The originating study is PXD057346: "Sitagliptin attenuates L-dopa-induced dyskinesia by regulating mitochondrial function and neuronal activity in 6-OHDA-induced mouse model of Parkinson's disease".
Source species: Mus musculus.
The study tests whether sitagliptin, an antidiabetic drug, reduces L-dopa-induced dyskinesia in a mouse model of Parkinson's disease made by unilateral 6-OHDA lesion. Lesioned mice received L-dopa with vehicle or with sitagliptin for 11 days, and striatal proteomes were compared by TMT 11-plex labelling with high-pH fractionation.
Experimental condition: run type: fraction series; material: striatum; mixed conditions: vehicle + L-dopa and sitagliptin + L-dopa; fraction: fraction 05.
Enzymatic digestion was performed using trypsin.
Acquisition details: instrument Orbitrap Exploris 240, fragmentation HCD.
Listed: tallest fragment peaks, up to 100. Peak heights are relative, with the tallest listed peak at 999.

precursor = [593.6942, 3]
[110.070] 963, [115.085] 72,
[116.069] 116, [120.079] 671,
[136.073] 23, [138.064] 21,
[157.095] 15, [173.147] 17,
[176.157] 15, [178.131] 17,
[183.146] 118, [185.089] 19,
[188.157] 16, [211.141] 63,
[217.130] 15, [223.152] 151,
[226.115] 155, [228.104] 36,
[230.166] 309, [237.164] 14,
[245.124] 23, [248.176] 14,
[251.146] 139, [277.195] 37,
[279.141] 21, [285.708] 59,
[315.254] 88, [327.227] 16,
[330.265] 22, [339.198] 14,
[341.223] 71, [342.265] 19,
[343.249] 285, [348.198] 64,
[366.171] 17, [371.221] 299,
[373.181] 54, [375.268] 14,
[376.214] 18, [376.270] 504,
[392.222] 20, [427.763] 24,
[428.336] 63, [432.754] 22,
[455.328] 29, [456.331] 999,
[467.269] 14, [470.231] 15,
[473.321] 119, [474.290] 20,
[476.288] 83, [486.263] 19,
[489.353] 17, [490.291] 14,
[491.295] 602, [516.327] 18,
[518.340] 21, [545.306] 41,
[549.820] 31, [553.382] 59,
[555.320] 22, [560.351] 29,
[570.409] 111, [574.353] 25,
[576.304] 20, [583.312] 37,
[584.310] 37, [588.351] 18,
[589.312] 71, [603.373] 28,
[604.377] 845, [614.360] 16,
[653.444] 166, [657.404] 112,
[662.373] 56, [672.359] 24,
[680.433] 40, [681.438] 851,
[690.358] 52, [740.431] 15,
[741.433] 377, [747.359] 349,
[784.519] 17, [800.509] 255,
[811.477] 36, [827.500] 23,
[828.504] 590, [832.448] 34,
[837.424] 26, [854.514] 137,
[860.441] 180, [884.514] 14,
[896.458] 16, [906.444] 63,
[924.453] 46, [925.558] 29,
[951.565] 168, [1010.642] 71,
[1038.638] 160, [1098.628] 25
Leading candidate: (tmt)-LLPQFPLHLDK(tmt)
Reliability: 99%
Modifications: a TMT 6/10/11-plex tag on the N-terminus and a TMT 6/10/11-plex tag on K11
Molecular formula: C80[13C]8H141N17[15N]2O19
Mass error: -14.2 ppm
Bonds covered: 10 of 10
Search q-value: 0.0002
Source protein: Carnosine N-methyltransferase (Carnmt1, Q80UY1)
Location: 92-102
Precursor neutral mass: 1778.061 Da
What each peak is: 376.27 (y(1)), 491.30 (y(2)), 604.38 (y(3)), 741.43 (y(4)), 371.22 (y(4)++), 854.51 (y(5)), 427.76 (y(5)++), 951.57 (y(6)), 476.29 (y(6)++), 1098.63 (y(7)), 549.82 (y(7)++), 662.37 (y(9)++), 343.25 (b(1)), 456.33 (b(2)), 553.38 (b(3)), 681.44 (b(4)), 828.50 (b(5)), 925.56 (b(6)), 1038.64 (b(7)), 588.35 (b(8)++), 811.48 (b(5)-NH3), 315.25 (a(1)), 428.34 (a(2)), 653.44 (a(4)), 800.51 (a(5)), 1010.64 (a(7)), 183.15 (int(LP-CO)), 211.14 (int(LP)), 217.13 (int(FP-CO)), 223.15 (int(LH-CO)), 226.12 (int(PQ)), 245.12 (int(FP)), 251.15 (int(LH)), 339.20 (int(LPQ)), 348.20 (int(PLH)), 366.17 (int(HLD)), 373.18 (int(PQF)), 470.23 (int(PQFP)), 486.26 (int(LPQF)), 576.30 (int(PLHLD)), 583.31 (int(PQFPL)), 110.07 (immonium H), 120.08 (immonium F), 230.17 (tag ion)